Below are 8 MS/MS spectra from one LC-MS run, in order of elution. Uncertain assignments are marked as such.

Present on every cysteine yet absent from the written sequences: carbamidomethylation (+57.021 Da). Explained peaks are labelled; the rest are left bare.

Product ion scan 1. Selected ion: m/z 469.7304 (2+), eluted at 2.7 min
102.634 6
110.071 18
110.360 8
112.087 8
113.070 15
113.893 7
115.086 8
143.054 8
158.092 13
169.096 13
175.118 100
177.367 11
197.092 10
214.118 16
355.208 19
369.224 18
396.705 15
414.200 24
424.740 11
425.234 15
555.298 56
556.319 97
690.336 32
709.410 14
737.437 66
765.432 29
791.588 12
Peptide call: unknown

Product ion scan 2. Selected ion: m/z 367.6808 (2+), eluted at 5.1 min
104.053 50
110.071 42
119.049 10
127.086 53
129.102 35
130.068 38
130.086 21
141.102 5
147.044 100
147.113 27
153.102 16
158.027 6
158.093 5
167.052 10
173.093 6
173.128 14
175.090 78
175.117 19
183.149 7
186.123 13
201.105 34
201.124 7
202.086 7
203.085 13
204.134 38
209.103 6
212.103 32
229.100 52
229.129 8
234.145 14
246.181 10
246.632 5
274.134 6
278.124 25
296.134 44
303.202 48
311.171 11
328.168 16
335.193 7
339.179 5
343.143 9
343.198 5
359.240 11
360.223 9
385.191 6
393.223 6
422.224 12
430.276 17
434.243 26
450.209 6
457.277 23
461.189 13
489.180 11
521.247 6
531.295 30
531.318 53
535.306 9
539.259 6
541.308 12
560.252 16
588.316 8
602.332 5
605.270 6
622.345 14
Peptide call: no confident match

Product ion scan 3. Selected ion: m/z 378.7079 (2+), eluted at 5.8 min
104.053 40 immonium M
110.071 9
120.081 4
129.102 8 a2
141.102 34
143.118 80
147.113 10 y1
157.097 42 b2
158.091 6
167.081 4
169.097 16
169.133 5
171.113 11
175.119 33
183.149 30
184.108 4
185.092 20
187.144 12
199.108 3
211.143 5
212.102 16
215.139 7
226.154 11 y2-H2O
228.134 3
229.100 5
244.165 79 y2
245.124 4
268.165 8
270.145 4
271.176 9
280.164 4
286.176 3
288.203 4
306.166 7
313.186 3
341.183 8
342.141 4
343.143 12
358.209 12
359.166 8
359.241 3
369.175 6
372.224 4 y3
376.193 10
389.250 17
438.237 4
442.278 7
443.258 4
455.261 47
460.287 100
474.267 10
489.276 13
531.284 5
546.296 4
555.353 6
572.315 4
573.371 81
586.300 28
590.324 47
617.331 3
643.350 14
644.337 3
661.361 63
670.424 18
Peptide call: GVMPQPK
Estimated probability: 40%
Other possibilities: something unlisted, 60%

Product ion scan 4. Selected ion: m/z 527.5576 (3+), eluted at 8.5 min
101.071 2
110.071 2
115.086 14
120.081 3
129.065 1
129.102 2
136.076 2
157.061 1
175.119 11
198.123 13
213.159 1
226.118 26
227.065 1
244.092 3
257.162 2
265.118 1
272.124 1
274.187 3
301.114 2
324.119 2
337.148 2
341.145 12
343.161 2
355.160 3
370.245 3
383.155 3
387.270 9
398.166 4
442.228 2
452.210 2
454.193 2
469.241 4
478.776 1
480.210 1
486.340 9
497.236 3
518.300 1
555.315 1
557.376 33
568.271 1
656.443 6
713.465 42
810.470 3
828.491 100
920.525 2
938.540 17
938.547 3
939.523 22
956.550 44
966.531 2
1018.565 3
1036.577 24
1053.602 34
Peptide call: unknown

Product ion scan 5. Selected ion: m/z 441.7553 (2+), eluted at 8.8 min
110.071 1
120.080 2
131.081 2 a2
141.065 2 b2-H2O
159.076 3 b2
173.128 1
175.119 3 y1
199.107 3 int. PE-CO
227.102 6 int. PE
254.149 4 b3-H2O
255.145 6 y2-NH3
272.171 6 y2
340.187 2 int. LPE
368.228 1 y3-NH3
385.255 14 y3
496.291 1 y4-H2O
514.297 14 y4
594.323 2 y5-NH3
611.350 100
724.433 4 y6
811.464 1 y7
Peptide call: ASLPELPR
Estimated probability: 99%
Chemical formula: C39H67N11O12
Mass error: -1.2 ppm
Explained intensity: 42%

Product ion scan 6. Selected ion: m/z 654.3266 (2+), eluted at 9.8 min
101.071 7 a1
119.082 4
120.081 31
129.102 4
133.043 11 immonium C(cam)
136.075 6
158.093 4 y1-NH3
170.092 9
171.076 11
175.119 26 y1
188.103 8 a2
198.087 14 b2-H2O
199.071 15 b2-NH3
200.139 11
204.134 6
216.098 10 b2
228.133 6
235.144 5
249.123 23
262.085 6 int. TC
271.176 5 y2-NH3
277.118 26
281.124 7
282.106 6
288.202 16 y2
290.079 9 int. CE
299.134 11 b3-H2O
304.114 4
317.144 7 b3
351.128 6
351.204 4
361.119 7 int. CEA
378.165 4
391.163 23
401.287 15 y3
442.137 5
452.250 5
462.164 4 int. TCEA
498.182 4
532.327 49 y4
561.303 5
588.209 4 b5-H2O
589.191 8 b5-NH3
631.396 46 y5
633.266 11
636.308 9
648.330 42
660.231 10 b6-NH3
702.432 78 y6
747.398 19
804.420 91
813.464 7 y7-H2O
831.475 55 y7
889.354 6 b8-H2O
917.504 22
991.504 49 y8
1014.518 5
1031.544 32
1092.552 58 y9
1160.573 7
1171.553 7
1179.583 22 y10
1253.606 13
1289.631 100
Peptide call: QSTCEAVMILR
Estimated probability: 99%
Chemical formula: C53H94N16O18S2
Mass error: +1.0 ppm
Explained intensity: 50%

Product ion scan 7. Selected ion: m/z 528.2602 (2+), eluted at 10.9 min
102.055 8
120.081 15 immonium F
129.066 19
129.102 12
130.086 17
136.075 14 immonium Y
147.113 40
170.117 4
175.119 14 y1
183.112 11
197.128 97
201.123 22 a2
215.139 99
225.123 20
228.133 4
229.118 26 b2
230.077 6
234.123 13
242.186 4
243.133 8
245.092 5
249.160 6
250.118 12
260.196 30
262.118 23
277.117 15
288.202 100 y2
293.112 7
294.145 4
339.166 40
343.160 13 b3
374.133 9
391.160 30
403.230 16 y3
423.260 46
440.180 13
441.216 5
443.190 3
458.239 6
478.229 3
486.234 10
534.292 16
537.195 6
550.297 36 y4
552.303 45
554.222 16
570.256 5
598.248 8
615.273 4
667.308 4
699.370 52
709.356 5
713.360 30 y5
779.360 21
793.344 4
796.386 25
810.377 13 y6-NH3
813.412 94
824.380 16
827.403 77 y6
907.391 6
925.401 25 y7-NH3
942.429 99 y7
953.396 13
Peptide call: IDNYFDLR
Estimated probability: 99%
Chemical formula: C48H70N12O15
Mass error: -2.4 ppm
Explained intensity: 34%

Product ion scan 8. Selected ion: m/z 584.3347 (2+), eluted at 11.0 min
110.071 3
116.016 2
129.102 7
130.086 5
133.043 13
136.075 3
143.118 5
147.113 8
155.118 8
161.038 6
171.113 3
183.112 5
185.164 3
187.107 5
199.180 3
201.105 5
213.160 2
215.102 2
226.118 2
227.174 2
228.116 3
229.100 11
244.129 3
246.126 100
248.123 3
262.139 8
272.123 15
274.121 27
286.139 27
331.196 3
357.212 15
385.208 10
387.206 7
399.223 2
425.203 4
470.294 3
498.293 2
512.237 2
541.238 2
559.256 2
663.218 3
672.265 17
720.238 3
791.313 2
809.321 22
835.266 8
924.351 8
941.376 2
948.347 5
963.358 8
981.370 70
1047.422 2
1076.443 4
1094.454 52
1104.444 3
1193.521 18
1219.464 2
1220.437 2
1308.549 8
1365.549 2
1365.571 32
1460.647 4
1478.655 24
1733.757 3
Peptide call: unassigned

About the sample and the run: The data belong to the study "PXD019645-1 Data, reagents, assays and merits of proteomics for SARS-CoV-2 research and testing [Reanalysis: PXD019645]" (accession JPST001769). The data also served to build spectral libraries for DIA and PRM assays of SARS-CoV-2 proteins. The protease here was trypsin. Recorded on Orbitrap Fusion Lumos.